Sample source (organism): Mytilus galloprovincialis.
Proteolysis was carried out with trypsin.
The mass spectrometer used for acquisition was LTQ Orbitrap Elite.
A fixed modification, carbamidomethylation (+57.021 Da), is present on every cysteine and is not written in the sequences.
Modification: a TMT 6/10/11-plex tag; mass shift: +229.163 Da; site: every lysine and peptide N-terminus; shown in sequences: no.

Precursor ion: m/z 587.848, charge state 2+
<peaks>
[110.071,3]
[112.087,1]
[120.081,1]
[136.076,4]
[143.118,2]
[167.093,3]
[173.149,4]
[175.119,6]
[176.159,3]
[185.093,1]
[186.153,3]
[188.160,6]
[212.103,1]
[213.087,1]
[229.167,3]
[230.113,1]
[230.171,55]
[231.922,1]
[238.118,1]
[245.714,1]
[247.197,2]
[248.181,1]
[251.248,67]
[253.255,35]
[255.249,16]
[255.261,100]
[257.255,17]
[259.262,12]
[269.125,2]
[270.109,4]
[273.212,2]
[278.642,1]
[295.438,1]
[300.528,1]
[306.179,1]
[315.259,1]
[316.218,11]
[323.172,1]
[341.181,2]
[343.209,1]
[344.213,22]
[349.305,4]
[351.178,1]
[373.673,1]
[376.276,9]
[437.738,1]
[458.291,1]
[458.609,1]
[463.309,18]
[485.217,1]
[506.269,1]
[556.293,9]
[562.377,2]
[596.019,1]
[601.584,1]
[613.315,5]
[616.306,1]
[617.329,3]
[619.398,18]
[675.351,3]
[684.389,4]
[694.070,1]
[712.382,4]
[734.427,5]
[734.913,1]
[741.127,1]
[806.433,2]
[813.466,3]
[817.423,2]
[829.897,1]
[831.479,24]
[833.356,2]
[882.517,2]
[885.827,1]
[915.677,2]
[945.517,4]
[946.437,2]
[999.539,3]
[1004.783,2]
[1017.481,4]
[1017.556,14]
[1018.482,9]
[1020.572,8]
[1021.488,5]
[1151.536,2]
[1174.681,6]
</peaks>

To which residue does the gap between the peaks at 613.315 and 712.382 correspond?
The residue matching the gap of 99.067 is valine (V), residue mass 99.068.

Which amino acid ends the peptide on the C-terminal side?
Lysine, written K.

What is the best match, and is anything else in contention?
NPDGVSK
Certainty: confident

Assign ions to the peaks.
y1: 376.276
y2: 463.309
y3: 562.377
y4: 619.398
y5: 734.427
y6: 831.479
b1: 344.213
b3: 556.293
b4: 613.315
b5: 712.382
y6-18: 813.466
a1: 316.218
a5: 684.389
p: 1174.681
int. PDG: 270.109
cleaved tag: 230.171